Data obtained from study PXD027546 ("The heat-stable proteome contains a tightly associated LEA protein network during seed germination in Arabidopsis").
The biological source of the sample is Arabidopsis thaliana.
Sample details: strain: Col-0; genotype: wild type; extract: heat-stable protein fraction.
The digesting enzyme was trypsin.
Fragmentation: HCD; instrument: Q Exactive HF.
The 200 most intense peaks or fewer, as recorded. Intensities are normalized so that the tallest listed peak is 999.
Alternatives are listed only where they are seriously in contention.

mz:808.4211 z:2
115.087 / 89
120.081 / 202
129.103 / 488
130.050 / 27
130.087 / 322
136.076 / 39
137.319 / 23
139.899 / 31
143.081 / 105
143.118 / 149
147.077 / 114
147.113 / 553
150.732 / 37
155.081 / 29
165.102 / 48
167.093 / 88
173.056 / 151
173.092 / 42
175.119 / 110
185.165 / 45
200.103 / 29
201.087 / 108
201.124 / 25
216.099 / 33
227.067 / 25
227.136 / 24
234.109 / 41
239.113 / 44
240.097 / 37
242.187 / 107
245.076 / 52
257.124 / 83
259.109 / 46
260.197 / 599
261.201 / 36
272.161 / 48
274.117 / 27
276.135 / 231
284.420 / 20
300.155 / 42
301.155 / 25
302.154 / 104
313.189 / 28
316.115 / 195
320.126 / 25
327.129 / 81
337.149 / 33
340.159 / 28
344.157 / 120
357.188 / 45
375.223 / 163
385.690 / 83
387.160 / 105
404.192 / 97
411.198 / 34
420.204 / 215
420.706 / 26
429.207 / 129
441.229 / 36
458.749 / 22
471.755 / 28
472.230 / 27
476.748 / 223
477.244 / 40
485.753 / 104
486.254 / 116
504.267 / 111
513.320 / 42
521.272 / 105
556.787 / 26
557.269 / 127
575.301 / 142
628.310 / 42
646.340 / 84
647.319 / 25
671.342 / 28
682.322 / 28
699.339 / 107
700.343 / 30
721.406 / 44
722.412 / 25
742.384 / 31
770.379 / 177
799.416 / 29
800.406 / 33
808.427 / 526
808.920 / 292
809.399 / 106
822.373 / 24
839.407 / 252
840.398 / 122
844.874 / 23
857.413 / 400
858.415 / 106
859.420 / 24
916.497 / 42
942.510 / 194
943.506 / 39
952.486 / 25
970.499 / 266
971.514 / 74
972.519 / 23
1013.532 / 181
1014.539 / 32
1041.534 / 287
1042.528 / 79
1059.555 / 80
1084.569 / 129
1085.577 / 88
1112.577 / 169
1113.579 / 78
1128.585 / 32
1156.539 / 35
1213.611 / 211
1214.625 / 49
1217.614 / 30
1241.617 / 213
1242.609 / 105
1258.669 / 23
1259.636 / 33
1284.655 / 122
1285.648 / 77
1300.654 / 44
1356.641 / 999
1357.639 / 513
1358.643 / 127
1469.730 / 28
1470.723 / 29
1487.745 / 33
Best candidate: AERAEAAASLAAEDLK (high)
Modified residues: none
Precursor error: +3.9 ppm
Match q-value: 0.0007
Order not shown by the fragments: A1-E2, A4-E5
Fragment assignments:
- b14, 1356.641
- y2, 260.197
- y1, 147.113
- b14 M+1, 1357.639
- y1-H2O, 129.103
- b9, 857.413
- y1-NH3, 130.087
- b11, 1041.534
- b10, 970.499
- b9-H2O, 839.407
- b10-H2O++, 476.748
- b9-H2O++, 420.204
- b13, 1241.617
- a13, 1213.611
- internal AED, 316.115
- a11, 1013.532
- b8, 770.379
- b12, 1112.577
- y3, 375.223
- y5, 575.301
- b9++, 429.207
- a12, 1084.569
- b5, 557.269
- b14 M+2, 1358.643
- y4-H2O, 486.254
- y4, 504.267
- b2, 201.087
- y2-H2O, 242.187
- b7, 699.339
- b9 M+1, 858.415
- b11++, 521.272
- internal AA, 143.081
- b10++, 485.753
- internal AA-CO, 115.087
- a12 M+1, 1085.577
- y6, 646.340
- b8++, 385.690
- y11, 1059.555
- b11 M+1, 1042.528
- b12 M+1, 1113.579
- y10-NH3, 971.514
- internal ED, 245.076
- internal ASL, 272.161
- b3, 357.188
- a2, 173.092
- b6, 628.310
- y2 M+1, 261.201
- b4-NH3, 411.198
- y13, 1259.636
- a11 M+1, 1014.539
- a8, 742.384
- b7 M+1, 700.343
- b15 M+1, 1470.723
- parent-H2O++, 799.416
- b7-NH3, 682.322
- b15, 1469.730
- b3-NH3, 340.159
- b9-H2O++ M+1, 420.706
- b12++, 556.787
- internal ED-H2O, 227.067
- internal SL, 201.124
- b10-H2O, 952.486
- b9 M+2, 859.420
- y10-NH3 M+1, 972.519